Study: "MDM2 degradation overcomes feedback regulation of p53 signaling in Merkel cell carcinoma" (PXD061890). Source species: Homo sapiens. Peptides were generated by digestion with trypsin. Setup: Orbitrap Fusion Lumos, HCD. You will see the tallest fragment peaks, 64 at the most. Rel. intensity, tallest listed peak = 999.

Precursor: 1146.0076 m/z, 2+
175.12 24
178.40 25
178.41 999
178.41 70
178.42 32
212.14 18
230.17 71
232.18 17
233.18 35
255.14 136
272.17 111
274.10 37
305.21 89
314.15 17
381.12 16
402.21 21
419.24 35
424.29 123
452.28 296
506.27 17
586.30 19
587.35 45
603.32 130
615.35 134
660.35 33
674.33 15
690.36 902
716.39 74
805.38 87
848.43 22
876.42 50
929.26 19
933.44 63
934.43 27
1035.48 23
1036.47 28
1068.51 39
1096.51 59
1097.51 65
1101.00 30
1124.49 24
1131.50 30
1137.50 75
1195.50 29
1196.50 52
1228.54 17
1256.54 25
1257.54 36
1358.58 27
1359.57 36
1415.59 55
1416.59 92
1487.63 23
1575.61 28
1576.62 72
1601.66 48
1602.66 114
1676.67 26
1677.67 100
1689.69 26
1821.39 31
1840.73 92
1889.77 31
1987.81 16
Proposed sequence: [TMTpro]-FYTC[Carbamidomethyl]GYC[Carbamidomethyl]TEDSPSFPR (confidence 99%)
Bond coverage: 15 of 15; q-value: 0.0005; From protein: Zinc finger protein 592 (ZNF592, Q92610); Residues: 1042-1057; Residues the ladder does not order: none
Peak identities: 690.36 (y6); 452.28 (b1); 255.14 (y2-NH3); 615.35 (b2); 603.32 (y5); 424.29 (a1); 272.17 (y2); 1416.59 (y12+i); 305.21 (whole tag); 805.38 (y7); 1137.50 (prec-NH3(2+)); 716.39 (b3); 1097.51 (b6+i); 933.44 (b5); 1096.51 (b6); 1415.59 (y12); 876.42 (b4); 1601.66 (b10); 587.35 (a2); 1068.51 (a6); 1257.54 (b7+i); 419.24 (y3); 1195.50 (y10); 1036.47 (y9+i); 1575.61 (y13); 934.43 (y8); 1676.67 (y14); 1256.54 (b7); 175.12 (y1); 1035.48 (y9); 848.43 (a4); 402.21 (y3-NH3); 586.30 (y5-NH3); 1228.54 (a7); 506.27 (y4); 381.12 (internal C[Carbamidomethyl]GY)